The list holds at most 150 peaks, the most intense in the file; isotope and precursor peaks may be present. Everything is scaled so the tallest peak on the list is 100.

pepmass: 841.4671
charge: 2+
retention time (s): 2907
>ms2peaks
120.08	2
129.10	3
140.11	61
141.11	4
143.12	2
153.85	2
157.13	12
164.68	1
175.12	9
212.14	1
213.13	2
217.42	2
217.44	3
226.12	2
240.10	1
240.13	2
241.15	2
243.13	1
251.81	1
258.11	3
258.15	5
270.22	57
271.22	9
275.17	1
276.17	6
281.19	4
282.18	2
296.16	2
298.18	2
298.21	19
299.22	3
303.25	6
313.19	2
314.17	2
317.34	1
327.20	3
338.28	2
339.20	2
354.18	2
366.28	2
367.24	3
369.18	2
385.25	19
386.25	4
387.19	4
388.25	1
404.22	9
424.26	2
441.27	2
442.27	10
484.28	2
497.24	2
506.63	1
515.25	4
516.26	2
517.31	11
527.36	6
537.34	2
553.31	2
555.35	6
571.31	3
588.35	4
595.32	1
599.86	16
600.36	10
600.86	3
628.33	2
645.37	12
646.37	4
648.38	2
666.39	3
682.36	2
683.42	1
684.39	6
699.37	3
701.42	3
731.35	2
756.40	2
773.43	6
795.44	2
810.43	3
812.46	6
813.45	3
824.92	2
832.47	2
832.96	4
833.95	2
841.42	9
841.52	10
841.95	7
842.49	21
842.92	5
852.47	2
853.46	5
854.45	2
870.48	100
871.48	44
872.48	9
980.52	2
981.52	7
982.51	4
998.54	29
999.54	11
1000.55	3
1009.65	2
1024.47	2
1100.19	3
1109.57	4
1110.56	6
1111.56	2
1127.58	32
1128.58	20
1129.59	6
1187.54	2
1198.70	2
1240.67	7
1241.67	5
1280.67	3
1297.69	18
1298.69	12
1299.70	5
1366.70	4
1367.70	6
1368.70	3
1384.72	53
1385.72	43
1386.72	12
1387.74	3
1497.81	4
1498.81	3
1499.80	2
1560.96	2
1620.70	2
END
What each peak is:
157.13,a1
175.12,y1
226.12,internal-QP
240.13,internal-LSG-18
243.13,internal-LE
258.15,internal-LSG
270.22,a2
271.22,a2 M+1
276.17,y2
281.19,b2-17
298.21,b2
299.22,b2 M+1
313.19,internal-ALQ
354.18,internal-QPQ
367.24,b3-18
385.25,b3
386.25,b3 M+1
387.19,internal-SGLE
404.22,y3
424.26,b4-18
442.27,b4
517.31,y4
527.36,a5
537.34,b5-18
555.35,b5
588.35,y5
595.32,internal-PQGALQ
645.37,y6
646.37,y6 M+1
684.39,b6
756.40,y7-17
773.43,y7
812.46,b7
832.47,precursor-18^2+
832.96,precursor-17^2+
852.47,y8-18
853.46,y8-17
854.45,y8-17 M+1
870.48,y8
871.48,y8 M+1
872.48,y8 M+2
980.52,y9-18
981.52,y9-17
998.54,y9
999.54,y9 M+1
1000.55,y9 M+2
1109.57,y10-18
1110.56,y10-17
1111.56,y10-17 M+1
1127.58,y10
1128.58,y10 M+1
1129.59,y10 M+2
1240.67,y11
1241.67,y11 M+1
1280.67,y12-17
1297.69,y12
1298.69,y12 M+1
1299.70,y12 M+2
1367.70,y13-17
1368.70,y13-17 M+1
1384.72,y13
1385.72,y13 M+1
1386.72,y13 M+2
1387.74,y13 M+3
1497.81,y14
1498.81,y14 M+1
1499.80,y14 M+2
Shortlist:
1. K[Propionyl]LSGLEQPQGALQTR, good
Mods: propionylation on K1
Chemical formula: C72H124N22O24
Precursor error: +2.2 ppm
Bonds covered: 14 of 14
From protein: WD repeat-containing protein 74 (WDR74, Q6RFH5)
Protein positions: 359-373
Protein's organism: Homo sapiens

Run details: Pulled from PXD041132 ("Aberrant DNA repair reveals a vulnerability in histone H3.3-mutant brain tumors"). The sample is from Homo sapiens. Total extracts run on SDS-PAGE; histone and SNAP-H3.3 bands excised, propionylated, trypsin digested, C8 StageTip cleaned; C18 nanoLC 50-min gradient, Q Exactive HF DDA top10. Protease: trypsin. How were the spectra acquired? On Q Exactive HF, using HCD.